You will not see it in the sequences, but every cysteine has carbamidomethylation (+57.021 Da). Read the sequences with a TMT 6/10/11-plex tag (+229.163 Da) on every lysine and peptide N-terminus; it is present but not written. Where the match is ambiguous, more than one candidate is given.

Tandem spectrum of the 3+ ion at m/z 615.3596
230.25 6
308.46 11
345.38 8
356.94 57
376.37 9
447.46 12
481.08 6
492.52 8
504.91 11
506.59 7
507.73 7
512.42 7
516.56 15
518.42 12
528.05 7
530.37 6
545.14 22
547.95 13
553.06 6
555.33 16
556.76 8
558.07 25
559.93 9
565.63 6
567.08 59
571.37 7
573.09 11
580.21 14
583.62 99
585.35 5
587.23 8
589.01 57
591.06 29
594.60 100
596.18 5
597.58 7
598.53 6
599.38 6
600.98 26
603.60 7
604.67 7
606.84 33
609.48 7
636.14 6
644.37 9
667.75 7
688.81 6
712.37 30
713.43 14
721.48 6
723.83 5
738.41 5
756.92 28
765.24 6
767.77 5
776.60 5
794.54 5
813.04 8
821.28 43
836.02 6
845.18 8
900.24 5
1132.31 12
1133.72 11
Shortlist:
#1 SRTDSLAATPPAAK, probability 99%
PTMs: only the fixed ones | Monoisotopic mass: 1843.0569 Da | Precursor error: +0.0 ppm | Intensity explained: 27% | Bonds covered: 9 of 13 | Source protein: Insulin receptor substrate 2 (IRS2, Q9Y4H2) | Taxon: Homo sapiens | Observed mass: 1843.057 Da | Order taken from the database: S1-T3, L6-A8
Assignments: 376.37 -> y1; 447.46 -> y2; 518.42 -> y3; 308.46 -> y4 2+; 712.37 -> y5; 356.94 -> y5 2+; 636.14 -> y11 2+; 345.38 -> b4 2+; 776.60 -> b5; 516.56 -> b8 2+; 567.08 -> b9 2+; 558.07 -> b9-H2O 2+; 609.48 -> p-H2O 3+; 713.43 -> y5 isotope

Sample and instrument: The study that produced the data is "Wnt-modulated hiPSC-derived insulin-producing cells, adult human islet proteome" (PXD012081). The biological source of the sample is Homo sapiens. Conditions of this sample: run type: fraction series; material: hiPSC-derived pancreatic endocrine cells and adult pancreatic islets (mixed in TMT pool); extract: basic pH reversed-phase peptide fraction. Proteolysis: trypsin. Spectra were recorded on Orbitrap Fusion using CID fragmentation. Fragments were measured at unit resolution, so match them within 0.5 m/z.